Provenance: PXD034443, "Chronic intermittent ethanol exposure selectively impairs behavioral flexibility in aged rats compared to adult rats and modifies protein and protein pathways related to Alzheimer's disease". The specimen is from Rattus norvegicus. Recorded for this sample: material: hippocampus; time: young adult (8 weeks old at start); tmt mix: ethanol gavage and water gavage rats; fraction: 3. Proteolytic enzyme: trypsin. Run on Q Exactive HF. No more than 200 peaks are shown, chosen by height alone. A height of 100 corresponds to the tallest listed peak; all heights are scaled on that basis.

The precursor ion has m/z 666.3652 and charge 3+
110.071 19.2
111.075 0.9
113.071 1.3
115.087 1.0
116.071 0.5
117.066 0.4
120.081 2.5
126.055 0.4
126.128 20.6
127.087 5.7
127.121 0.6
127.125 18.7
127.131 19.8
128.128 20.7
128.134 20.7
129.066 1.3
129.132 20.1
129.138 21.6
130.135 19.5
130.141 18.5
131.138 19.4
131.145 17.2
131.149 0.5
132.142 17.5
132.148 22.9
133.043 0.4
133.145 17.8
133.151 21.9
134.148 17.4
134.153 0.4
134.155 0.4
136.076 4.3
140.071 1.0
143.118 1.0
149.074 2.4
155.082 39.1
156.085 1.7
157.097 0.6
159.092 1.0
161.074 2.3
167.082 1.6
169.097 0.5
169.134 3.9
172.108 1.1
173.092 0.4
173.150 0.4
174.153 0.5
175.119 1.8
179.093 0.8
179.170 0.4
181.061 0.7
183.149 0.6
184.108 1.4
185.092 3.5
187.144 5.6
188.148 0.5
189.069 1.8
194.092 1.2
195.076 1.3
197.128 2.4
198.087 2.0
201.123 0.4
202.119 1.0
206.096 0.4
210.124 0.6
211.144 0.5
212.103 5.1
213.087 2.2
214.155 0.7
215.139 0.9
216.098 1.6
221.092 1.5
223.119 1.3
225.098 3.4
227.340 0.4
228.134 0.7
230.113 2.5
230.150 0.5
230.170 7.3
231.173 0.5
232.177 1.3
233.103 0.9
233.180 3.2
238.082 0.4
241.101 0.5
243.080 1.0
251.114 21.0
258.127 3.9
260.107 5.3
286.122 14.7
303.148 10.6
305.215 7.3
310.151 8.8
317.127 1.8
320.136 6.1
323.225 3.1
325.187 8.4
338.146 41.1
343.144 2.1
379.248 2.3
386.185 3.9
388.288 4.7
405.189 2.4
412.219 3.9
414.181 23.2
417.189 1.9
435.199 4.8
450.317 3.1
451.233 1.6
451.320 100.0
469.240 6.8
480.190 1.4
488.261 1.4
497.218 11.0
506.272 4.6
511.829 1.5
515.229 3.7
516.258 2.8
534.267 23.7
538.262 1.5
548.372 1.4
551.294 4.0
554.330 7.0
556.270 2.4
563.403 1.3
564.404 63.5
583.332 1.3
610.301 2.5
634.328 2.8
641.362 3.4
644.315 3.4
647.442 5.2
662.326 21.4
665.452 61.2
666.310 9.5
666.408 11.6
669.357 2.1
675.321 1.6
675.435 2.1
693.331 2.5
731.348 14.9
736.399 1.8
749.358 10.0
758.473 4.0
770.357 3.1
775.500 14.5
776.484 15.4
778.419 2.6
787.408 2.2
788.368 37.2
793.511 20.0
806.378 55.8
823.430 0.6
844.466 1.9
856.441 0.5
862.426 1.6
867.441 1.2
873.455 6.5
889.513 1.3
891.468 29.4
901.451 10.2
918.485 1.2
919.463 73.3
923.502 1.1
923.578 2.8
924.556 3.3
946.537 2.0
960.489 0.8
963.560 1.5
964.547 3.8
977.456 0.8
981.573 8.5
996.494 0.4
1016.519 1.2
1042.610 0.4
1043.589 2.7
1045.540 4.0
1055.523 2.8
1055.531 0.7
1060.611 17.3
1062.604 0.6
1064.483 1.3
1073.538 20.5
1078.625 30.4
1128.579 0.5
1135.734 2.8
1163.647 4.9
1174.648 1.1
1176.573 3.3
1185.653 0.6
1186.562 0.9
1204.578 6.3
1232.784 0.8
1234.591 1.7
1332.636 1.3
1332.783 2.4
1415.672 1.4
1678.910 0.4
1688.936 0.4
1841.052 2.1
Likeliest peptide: [Acetyl]-AHSPVQSGLPGMQTLK[TMTpro] (confidence 99%)
PTMs: acetylation on the N-terminus and a TMTpro tag on K16
Calculated monoisotopic mass: 1996.0736 Da
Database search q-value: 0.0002
Source protein: Serine/threonine-protein kinase 24 (Stk24, B0LT89)
Location: 2-17
Residues the ladder does not order: A1-H2
Assignments: 451.320 (y1), 564.404 (y2), 793.511 (y4), 924.556 (y5), 981.573 (y6), 1078.625 (y7), 251.114 (b2), 338.146 (b3), 435.199 (b4), 534.267 (b5), 662.326 (b6), 749.358 (b7), 806.378 (b8), 919.463 (b9), 1016.519 (b10), 1073.538 (b11), 1204.578 (b12), 1332.636 (b13), 647.442 (y3-H2O), 775.500 (y4-H2O), 776.484 (y4-NH3), 963.560 (y6-H2O), 964.547 (y6-NH3), 1060.611 (y7-H2O), 233.103 (b2-H2O), 320.136 (b3-H2O), 417.189 (b4-H2O), 516.258 (b5-H2O), 644.315 (b6-H2O), 731.348 (b7-H2O), 788.368 (b8-H2O), 901.451 (b9-H2O), 451.233 (b9-H2O^2+), 1055.523 (b11-H2O), 1186.562 (b12-H2O), 1415.672 (b14-H2O), 223.119 (a2), 310.151 (a3), 506.272 (a5), 634.328 (a6), 891.468 (a9), 1045.540 (a11), 127.087 (int(PG-CO)), 155.082 (int(PG)), 157.097 (int(SP-CO)), 161.074 (int(GM-CO)), 167.082 (int(SP-H2O)), 169.134 (int(PV-CO)), 183.149 (int(LP-CO)), 185.092 (int(SP)), 187.144 (int(TL-CO)), 189.069 (int(GM)), 197.128 (int(PV)), 198.087 (int(QS-H2O)), 202.119 (int(QT-CO)), 211.144 (int(LP)), 212.103 (int(QT-H2O)), 215.139 (int(TL)), 216.098 (int(QS)), 225.098 (int(HS)), 228.134 (int(VQ)), 230.113 (int(QT)), 260.107 (int(MQ)), 286.122 (int(PGM)), 317.127 (int(GMQ)), 325.187 (int(PVQ)), 412.219 (int(SPVQ)), 414.181 (int(PGMQ)), 469.240 (int(PVQSG)), 515.229 (int(PGMQT)), 110.071 (imm(H)), 305.215 (tag ion), 126.128 (reporter), 127.121 (reporter), 127.125 (reporter), 127.131 (reporter), 128.128 (reporter), 128.134 (reporter), 129.132 (reporter), 129.138 (reporter), 130.135 (reporter), 130.141 (reporter), 131.138 (reporter), 131.145 (reporter), 131.149 (reporter), 132.142 (reporter), 132.148 (reporter), 133.145 (reporter), 133.151 (reporter), 134.148 (reporter), 134.153 (reporter), 134.155 (reporter), 111.075 (imm(H) isotope), 156.085 (int(PG) isotope), 188.148 (int(TL-CO) isotope)